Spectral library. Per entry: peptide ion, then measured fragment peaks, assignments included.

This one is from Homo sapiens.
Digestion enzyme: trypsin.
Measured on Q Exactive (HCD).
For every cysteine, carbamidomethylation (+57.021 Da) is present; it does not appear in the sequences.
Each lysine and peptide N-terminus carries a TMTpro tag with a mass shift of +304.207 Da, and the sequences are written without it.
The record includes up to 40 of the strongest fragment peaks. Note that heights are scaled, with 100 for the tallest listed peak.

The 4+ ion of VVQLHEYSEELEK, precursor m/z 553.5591
102.055	48	imm. E
110.072	100	imm. H
120.081	45	?
136.076	14	imm. Y
194.648	7	?
197.128	6	?
215.139	8	?
219.149	7	?
230.170	10	?
233.180	7	?
267.108	12	internal HE
281.679	11	y2-H2O²⁺
305.214	24	intact tag
376.287	7	a1
388.288	6	?
404.283	24	b1
419.257	55	?
427.282	21	?
441.280	50	b5²⁺
451.320	97	y1
468.278	7	?
490.331	19	?
491.803	12	?
503.351	21	b2
505.801	76	b6²⁺
518.325	63	?
562.352	18	y2-H2O
573.335	10	?
580.362	57	y2
587.333	23	b7²⁺
617.394	25	?
621.843	25	b8-H2O²⁺
630.849	10	b8²⁺
631.409	54	b3
686.365	12	b9-H2O²⁺
693.448	6	y3
695.370	10	b9²⁺
744.493	67	b4
759.891	8	b10²⁺
764.462	7	?
Estimated probability: 0.99

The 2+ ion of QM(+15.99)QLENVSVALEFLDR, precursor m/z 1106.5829
116.071	8	?
120.081	7	imm. F
158.092	9	y1-NH3
175.119	100	y1
230.170	16	?
233.180	14	?
273.119	9	y2-NH3
305.214	19	intact tag
405.278	33	a1
433.273	68	b1
516.310	16	b2-CH4SO
550.299	46	y4
580.309	8	b2
582.306	9	?
644.368	24	b3-CH4SO
679.340	8	y5
708.367	13	b3
757.452	14	b4-CH4SO
792.425	9	y6
863.461	18	y7
886.495	14	b5-CH4SO
962.531	8	y8
1000.538	13	b6-CH4SO
1032.059	17	?
1049.563	25	y9
1074.584	42	precursor-CH4SO²⁺
1099.606	10	b7-CH4SO
1148.632	11	y10
1262.674	24	y11
1391.717	15	y12
1504.802	12	y13
1615.839	8	y14-NH3
1632.860	9	y14
1715.896	18	y15-CH4SO
1970.009	8	?
1971.005	10	?
1987.031	24	?
1988.031	47	?
1993.049	19	?
1994.050	38	?
Estimated probability: 0.99

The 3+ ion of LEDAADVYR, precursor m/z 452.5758
102.055	29	imm. E
110.072	15	?
115.087	13	?
116.071	9	?
120.081	20	?
136.076	46	imm. Y
141.066	11	?
158.092	20	y1-NH3
159.076	13	internal DA-CO
161.091	11	?
161.502	10	?
175.119	54	y1
185.165	7	?
187.071	11	internal DA
187.108	18	?
206.092	20	?
213.087	13	?
230.170	17	?
233.180	11	?
235.144	8	?
241.082	8	?
252.098	8	?
305.214	58	intact tag
321.156	32	y2-NH3
321.209	21	?
323.225	9	?
338.182	27	y2
354.167	7	?
390.304	26	a1
418.298	83	b1
435.308	28	?
437.251	60	y3
508.341	15	?
547.341	28	b2
550.389	20	?
552.277	67	y4
623.315	32	y5
662.368	100	b3
694.352	11	y6
733.406	15	b4
Estimated probability: 0.99